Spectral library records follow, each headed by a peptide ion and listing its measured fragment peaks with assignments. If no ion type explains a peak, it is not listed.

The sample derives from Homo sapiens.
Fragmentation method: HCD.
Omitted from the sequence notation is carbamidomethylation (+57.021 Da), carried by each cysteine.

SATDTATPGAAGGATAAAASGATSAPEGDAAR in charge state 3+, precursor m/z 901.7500
143.081	29 (int(AA))
159.076	33 (b_2)
173.092	29 (int(AT))
175.119	59 (y_1)
217.081	33 (int(TD))
226.117	29 (int(PGA))
260.122	31 (b_3)
274.139	25 (int(TAT))
297.153	38 (int(PGAA))
315.164	26 (int(ATAA))
317.192	165 (y_3)
318.128	30 (int(TDT))
357.138	28 (b_4-H2O)
358.170	76 (y_7++)
375.150	51 (b_4)
389.164	31 (int(ATDT))
411.197	34 (int(PGAAGG))
458.187	69 (b_5-H2O)
476.197	90 (b_5)
489.241	91 (y_5)
529.224	156 (b_6-H2O)
547.235	157 (b_6)
618.281	27 (y_6)
620.284	27 (a_7)
630.271	321 (b_7-H2O)
648.282	360 (b_7)
697.320	29 (y_7-H2O)
698.314	27 (y_7-NH3)
715.335	999 (y_7)
737.351	28 (y_17++)
786.363	377 (y_8)
855.381	49 (b_10-H2O)
873.402	479 (b_10)
926.425	40 (b_11-H2O)
944.427	51 (b_11)
956.440	25 (y_10-H2O)
974.453	360 (y_10)
1019.479	139 (y_25-H2O++)
1027.476	28 (y_11-H2O)
1028.487	180 (y_25++)
1045.488	156 (y_11)
1070.505	27 (y_26-NH3++)
1084.499	34 (y_12-H2O)
1102.509	291 (y_12)
1171.545	45 (y_13-H2O)
1189.543	235 (y_13)
1242.574	41 (y_14-H2O)
1260.582	120 (y_14)
1313.603	29 (y_15-H2O)
1331.612	64 (y_15)
1372.624	26 (b_17)
1402.655	54 (y_16)
1443.675	29 (b_18)
Estimated probability: 99%